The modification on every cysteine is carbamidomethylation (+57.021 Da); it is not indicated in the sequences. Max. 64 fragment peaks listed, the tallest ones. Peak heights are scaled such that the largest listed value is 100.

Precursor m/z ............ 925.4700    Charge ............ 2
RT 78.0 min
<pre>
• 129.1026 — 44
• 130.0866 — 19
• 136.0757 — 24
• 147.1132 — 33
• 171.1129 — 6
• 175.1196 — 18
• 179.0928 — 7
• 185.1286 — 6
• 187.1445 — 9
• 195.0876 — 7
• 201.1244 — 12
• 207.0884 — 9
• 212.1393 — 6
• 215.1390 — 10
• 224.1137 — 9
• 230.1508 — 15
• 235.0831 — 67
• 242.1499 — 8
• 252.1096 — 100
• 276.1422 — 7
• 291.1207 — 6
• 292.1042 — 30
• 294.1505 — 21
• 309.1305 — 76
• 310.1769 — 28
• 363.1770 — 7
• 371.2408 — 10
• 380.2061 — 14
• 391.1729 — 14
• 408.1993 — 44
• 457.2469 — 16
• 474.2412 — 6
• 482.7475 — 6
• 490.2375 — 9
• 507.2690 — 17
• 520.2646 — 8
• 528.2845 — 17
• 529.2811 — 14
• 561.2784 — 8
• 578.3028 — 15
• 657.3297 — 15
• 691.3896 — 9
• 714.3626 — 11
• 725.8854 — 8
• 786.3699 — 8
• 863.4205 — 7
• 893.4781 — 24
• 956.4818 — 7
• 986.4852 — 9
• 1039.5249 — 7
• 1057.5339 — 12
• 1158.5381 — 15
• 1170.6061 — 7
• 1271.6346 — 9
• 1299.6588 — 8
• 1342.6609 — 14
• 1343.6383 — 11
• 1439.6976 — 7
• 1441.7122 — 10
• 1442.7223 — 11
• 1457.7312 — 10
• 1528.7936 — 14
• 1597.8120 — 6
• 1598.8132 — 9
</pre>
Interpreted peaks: 147.1132: y1 +K | 294.1505: y2 +M(ox) | 215.1390: b2 +TI | 371.2408: b3 +R | 714.3626: b6 +PMD | 956.4818: b8 +IE | 1057.5339: b9 +T | 1170.6061: b10 +I | 1299.6588: b11 +E | 1457.7312: b13 +AS | 129.1026: y1-H2O | 130.0866: y1-NH3 | 230.1508: y2-CH4SO | 1039.5249: b9-H2O | 520.2646: b9-H2O²⁺ | 187.1445: a2 | 893.4781: precursor-CH4SO²⁺
Peptide call: TIRPMDIETIEASVM(ox)K 99%
Modified residues: oxidation on M15
Elemental formula: C78H136N20O27S2
Error: -3.8 ppm
Share of listed intensity explained: 25%
Bond coverage: 10 of 15
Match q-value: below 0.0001
Taxon: Felis catus
Measured neutral mass: 1848.925 Da
Order taken from the database: T1-I2, P4-D6, I7-E8, A12-S13
Further peaks fit a co-eluting peptide: NHGVVALGDTVEEAFYK, charge 2, m/z 924.96; its peaks: 252.1096: b2 | 309.1305: b3 | 310.1769: y2 | 408.1993: b4 | 457.2469: y3 | 507.2690: b5 | 528.2845: y4 | 578.3028: b6 | 691.3896: b7 | 786.3699: y6 | 986.4852: y8 | 1158.5381: y10 | 1342.6609: y12 | 1441.7122: y13 | 1597.8120: y15

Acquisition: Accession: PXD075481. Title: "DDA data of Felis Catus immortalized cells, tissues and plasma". The sample under study is from Felis catus. Sample details: material: brain tissue; health: healthy. The peptides result from digestion with trypsin. Mass spectrometer Q Exactive HF, fragmentation HCD.